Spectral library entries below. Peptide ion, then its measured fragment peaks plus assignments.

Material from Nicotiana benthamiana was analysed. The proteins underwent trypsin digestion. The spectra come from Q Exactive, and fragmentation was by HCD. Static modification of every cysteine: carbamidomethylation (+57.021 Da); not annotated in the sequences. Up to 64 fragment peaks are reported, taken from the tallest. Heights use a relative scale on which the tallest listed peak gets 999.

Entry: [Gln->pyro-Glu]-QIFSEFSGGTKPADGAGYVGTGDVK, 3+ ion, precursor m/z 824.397
159.0911[282]
171.1126[190]
175.1185[323]
178.0518[178]
199.0706[594]
199.1799[187]
201.1230[208]
207.1122[244] (b2-H2O)
217.0793[182]
217.0973[310] (internal-FS-H2O)
227.1022[376]
228.1341[381]
235.1065[270] (internal-FS)
246.1795[470] (y2)
279.0969[280]
284.1254[200] (internal-PAD)
329.1814[191] (y7-H2O(2+))
344.1967[182] (a3)
346.1389[220] (internal-FSE-H2O)
348.1183[234]
364.1502[292] (internal-FSE)
372.1912[448] (b3)
375.1667[175]
441.2121[533] (b4-H2O)
459.2238[297] (b4)
488.2526[180]
519.2766[205] (y5)
558.2972[218] (y6-H2O)
560.2824[193]
570.2560[632] (b5-H2O)
576.2993[859] (y6)
588.2709[375] (b5)
637.3140[250]
637.8184[398]
675.3702[616] (y7)
717.8776[555] (y15(2+))
726.4186[478]
735.3306[238] (b6)
788.3965[214] (y17-NH3(2+))
793.3784[276]
804.3875[184]
846.4720[298]
848.4011[197]
861.3980[178]
868.9248[778] (y19(2+))
895.4509[607] (y9)
934.4532[213]
942.4557[999] (y20(2+))
950.4349[181]
978.4780[192]
987.5456[383]
988.5434[445]
989.5270[212]
1007.4849[375]
1023.5186[608] (y11)
1047.5261[226]
1050.4950[222] (y22(2+))
1101.6331[213]
1178.5427[188]
1180.5348[276]
1215.6769[433]
1273.6656[214]
1274.6342[217]
1306.6211[898] (y14)
Estimated confidence: 99%

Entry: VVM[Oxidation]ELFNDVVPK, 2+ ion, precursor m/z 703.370
166.0869[94]
171.1492[355] (a2)
173.1284[387]
175.1184[191]
185.1639[177]
186.0874[117]
187.1440[160]
199.1434[179] (b2)
199.1805[166]
201.1231[273]
207.1129[571]
213.1595[134]
215.1382[206]
226.1547[197] (y2-H2O)
227.1764[93]
228.1353[116]
235.1076[539]
243.1326[111]
244.1653[999] (y2)
246.1558[483]
262.1390[204]
277.0851[202]
293.1121[95]
343.2329[187] (y3)
346.1776[216] (b3)
364.1506[311]
376.1528[104] (internal-VM[Oxidation]E)
390.1685[206] (internal-M[Oxidation]EL)
475.2224[164] (b4)
531.2905[306]
532.2842[93]
560.2790[112]
630.3596[357]
633.2941[111]
666.7999[115]
671.3693[212] (y6)
674.3859[100]
686.3398[129]
694.8259[145]
729.4287[349]
765.3794[268]
775.3983[101]
800.4622[537]
818.4427[365] (y7)
859.4459[96]
866.4237[185]
911.5011[218]
928.5228[475]
931.5198[183] (y8)
964.4429[129] (b8)
977.4753[224]
1029.4937[122]
1031.4531[106]
1041.6017[237]
1060.5651[247] (y9)
1078.5157[94]
1116.5347[140]
1143.6078[147] (y10-CH4SO)
1144.5565[114] (b10-H2O)
1170.6523[118]
1192.5583[179]
1205.5492[119]
1207.5922[221] (y10)
1259.5681[162]
Estimated confidence: 90%

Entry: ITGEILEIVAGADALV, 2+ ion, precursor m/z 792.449
157.1338[122] (internal-AL-CO)
159.0759[93] (internal-TG)
185.1287[123] (internal-AL)
187.0715[173] (internal-GE)
187.1440[118] (a2)
200.1025[84] (internal-AGA)
215.1389[261] (b2)
231.1704[433] (y2)
243.1329[144] (internal-EI)
244.0928[380] (internal-GAD)
258.1080[106] (internal-ADA)
272.1605[72] (b3)
288.1183[181] (internal-TGE)
300.1546[200] (internal-GEI)
315.1293[999] (internal-AGAD)
356.2174[139] (internal-EIL)
373.2094[80] (a4)
383.1939[93] (b4-H2O)
386.1666[292]
400.2196[106]
401.2018[480] (b4)
414.1963[258]
428.2133[197]
471.2585[80]
484.7872[215]
485.2348[111]
485.2964[115]
486.2925[126] (a5)
496.2770[100] (b5-H2O)
499.2472[196]
514.2875[429] (b5)
520.3070[205]
527.2793[158] (y6-H2O)
530.2465[71]
542.2866[81]
548.8123[145]
598.3172[246] (y7-H2O)
616.3295[80] (y7)
625.3148[125]
627.3738[244] (b6)
643.3303[401]
655.3696[112]
711.3989[95]
728.4178[114] (a7)
738.3990[163] (b7-H2O)
742.3961[80]
754.4346[72]
756.4128[845] (b7)
813.4407[70]
827.4609[75]
837.4686[73]
840.4499[86]
841.4946[82]
851.4893[104] (b8-H2O)
855.4789[430]
869.4980[619] (b8)
926.5195[220]
940.5509[102]
953.5260[73]
968.5660[469] (b9)
983.5379[88]
1039.5988[212] (b10)
1096.6235[230] (b11)
1282.6714[122]
Estimated confidence: 99%

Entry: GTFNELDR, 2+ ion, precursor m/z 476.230
157.1334[61]
158.0923[105] (y1-NH3)
159.0764[96] (b2)
169.0968[88]
171.1126[82]
173.0919[60]
173.1283[132]
175.1186[530] (y1)
178.0524[59]
178.0862[72]
185.0915[66]
185.1649[83]
197.1286[78]
199.0701[60]
201.1229[225]
215.1382[106]
216.1227[226]
219.1488[60]
221.1283[120]
223.1070[244]
226.1191[65]
229.1180[90]
230.1493[72]
233.0918[88]
240.1333[64]
244.0928[60]
244.1142[181]
244.1647[56]
248.1604[266]
249.1221[61]
251.1021[109]
251.1504[56]
258.1445[68]
262.1281[999]
288.1346[56] (b3-H2O)
288.2024[96]
290.1453[95] (y2)
305.1815[67]
362.2050[74]
387.2707[198]
391.2027[57]
403.2299[195] (y3)
457.2756[78]
458.2646[194]
459.2352[89]
486.3391[125]
532.2722[215] (y4)
567.2858[77]
573.3719[407]
591.3102[144]
629.2869[97] (y5-NH3)
646.3140[478] (y5)
669.3011[68]
684.4072[70]
692.3257[103]
702.4142[627]
706.3297[75]
710.3696[86]
738.3819[103]
751.3485[55]
771.4329[75]
789.4447[693]
793.3826[301] (y6)
799.4314[73]
Estimated confidence: 99%

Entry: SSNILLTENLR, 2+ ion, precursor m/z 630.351
175.0705[46] (b2)
175.1184[127] (y1)
183.1122[41]
187.1080[51]
199.1814[50] (internal-IL-CO)
200.1391[146] (internal-NI-CO)
201.1232[379]
213.1590[50]
223.1074[65]
227.1754[35] (internal-IL)
228.1340[162] (internal-NI)
229.1177[177]
261.1216[59] (a3)
271.1030[59] (b3-H2O)
288.1994[40] (y2)
289.1135[269] (b3)
299.1700[69]
300.1542[94]
357.1751[63] (internal-ENL)
374.2018[164] (a4)
402.1983[198] (b4)
402.2457[71] (y3)
456.2048[47]
470.2605[83]
483.2666[145]
488.2995[40]
531.2905[103] (y4)
596.3499[56]
616.3367[89]
628.3890[49]
632.3359[413] (y5)
665.3246[52]
684.3308[73]
700.4103[43]
745.4204[816] (y6)
778.4030[50]
778.8730[77]
779.3847[60]
848.4661[63]
858.5027[999] (y7)
860.4652[72]
961.5629[48]
971.5843[145] (y8)
1032.5815[62]
1085.6299[62] (y9)
1101.5616[49]
Estimated confidence: 99%